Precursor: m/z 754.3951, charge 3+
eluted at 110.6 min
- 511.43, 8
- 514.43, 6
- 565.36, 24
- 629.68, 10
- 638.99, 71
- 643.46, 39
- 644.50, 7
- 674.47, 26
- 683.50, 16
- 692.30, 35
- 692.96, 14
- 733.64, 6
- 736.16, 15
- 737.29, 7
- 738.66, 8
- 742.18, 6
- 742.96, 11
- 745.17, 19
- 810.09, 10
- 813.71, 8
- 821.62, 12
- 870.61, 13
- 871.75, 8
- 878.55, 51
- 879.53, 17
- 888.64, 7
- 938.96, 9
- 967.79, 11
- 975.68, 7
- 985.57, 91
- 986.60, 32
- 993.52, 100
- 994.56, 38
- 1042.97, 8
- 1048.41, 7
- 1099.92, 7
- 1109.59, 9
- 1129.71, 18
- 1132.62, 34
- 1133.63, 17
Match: R[Label:13C(6)15N(4)]LAYEINDFK[Label:13C(6)15N(2)]DGFYNIVR[Label:13C(6)15N(4)], 0.99
Modified residues: a heavy SILAC label on R1, a heavy SILAC label on K10 and a heavy SILAC label on R18 | Calculated mass: 2260.1635 Da | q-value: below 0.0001 | Neutral mass: 2260.163 Da | Residues the ladder does not order: L2-Y4, I6-N7, N15-R18
Peak annotations: y4 = 511.43 | y5 = 674.47 | y6 = 821.62 | y7 = 878.55 | y8 = 993.52 | y9 = 1129.71 | y9 2+ = 565.36 | y10 2+ = 638.99 | y13 2+ = 810.09 | y17 2+ = 1048.41 | b4 = 514.43 | b5 = 643.46 | b7 = 870.61 | b8 = 985.57 | b9 = 1132.62 | b11 2+ = 692.30 | y8-H2O = 975.68 | b11-H2O 2+ = 683.50 | b5 M+1 = 644.50 | b7 M+1 = 871.75 | y7 M+1 = 879.53 | b8 M+1 = 986.60 | y8 M+1 = 994.56 | b9 M+1 = 1133.63

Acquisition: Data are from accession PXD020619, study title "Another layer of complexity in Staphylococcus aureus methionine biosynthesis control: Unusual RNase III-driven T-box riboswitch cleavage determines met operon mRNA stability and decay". Sample organism: Staphylococcus aureus subsp. aureus str. Newman. Digestion enzyme: trypsin. The fragments were produced by CID. MS2 resolution: low (0.5 m/z tolerance).